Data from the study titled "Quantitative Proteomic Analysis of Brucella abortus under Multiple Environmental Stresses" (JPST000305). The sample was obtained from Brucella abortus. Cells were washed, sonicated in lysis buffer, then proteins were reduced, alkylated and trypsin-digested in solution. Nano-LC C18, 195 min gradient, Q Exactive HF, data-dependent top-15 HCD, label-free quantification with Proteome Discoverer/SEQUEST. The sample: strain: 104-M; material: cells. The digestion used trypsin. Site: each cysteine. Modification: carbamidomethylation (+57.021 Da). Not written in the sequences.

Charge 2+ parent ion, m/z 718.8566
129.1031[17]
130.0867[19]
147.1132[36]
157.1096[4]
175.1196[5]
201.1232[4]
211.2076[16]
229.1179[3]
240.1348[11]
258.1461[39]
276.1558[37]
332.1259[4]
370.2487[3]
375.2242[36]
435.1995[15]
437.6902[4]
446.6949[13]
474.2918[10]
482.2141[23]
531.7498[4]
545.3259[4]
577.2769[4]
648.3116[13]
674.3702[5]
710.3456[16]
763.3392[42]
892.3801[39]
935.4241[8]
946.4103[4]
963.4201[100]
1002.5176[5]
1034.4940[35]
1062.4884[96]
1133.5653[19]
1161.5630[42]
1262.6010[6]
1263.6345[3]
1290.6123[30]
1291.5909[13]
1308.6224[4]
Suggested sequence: RYDAAADEAVVEK (near certain, 99%)
Calculated monoisotopic mass: 1435.6943 Da; Precursor error: +3.0 ppm; Bond coverage: 9 of 12; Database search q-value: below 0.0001; Protein match: DUF2853 domain-containing protein (BruAb1_1395, Q57CA8); Location: 10-22; Order not fixed by the main ion series: R1-D3
Labelled peaks: 129.10 -> y1-H2O; 130.09 -> y1-NH3; 147.11 -> y1; 201.12 -> internal VE-CO; 229.12 -> internal VE; 258.15 -> y2-H2O; 276.16 -> y2; 375.22 -> y3; 435.20 -> b3; 437.69 -> b8-H2O^2; 446.69 -> b8^2; 474.29 -> y4; 482.21 -> b9^2; 531.75 -> b10^2; 545.33 -> y5; 577.28 -> b5; 648.31 -> b6; 674.37 -> y6; 710.35 -> p-NH3^2; 763.34 -> b7; 892.38 -> b8; 935.42 -> a9; 963.42 -> b9; 1002.52 -> y10; 1034.49 -> a10; 1062.49 -> b10; 1133.57 -> a11; 1161.56 -> b11; 1262.60 -> y12-H2O; 1290.61 -> b12